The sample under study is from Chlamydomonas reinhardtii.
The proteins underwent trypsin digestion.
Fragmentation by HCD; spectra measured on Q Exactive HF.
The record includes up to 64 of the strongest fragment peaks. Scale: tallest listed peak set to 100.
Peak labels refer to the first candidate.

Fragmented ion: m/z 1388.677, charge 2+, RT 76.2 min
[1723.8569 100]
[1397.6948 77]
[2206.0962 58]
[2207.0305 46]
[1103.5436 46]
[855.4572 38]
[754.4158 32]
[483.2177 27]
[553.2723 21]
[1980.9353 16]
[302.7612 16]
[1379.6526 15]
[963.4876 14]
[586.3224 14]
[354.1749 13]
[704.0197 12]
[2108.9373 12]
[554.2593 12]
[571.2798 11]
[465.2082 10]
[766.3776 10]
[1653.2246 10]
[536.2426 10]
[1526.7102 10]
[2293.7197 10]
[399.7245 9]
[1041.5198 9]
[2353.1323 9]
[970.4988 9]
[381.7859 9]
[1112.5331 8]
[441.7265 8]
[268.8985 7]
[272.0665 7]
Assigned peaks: 354.1749 [b5-H2O], 483.2177 [b6-NH3], 553.2723 [b7-H2O], 554.2593 [b7-NH3], 571.2798 [b7], 586.3224 [y6], 754.4158 [y8], 855.4572 [y9], 970.4988 [y10], 1041.5198 [y11], 1103.5436 [y24++], 1379.6526 [b16], 1397.6948 [y15], 1723.8569 [y18], 1980.9353 [y21], 2206.0962 [y24]
Putative peptide: SVGGAQAPGAGAEPTQPSTAADTPAPTAAAR
How sure: probable
Elemental formula: C115H186N36O44 | Explained intensity: 70% | Protein: Uncharacterized protein (CHLRE_06g280050v5, A0A2K3DPK1) | Location: 1599-1629 | Species: Chlamydomonas reinhardtii | Residues the ladder does not order: S1-A7, P8-A10, G11-E13, P14-Q16, P17-A20, P24-A25, P26-R31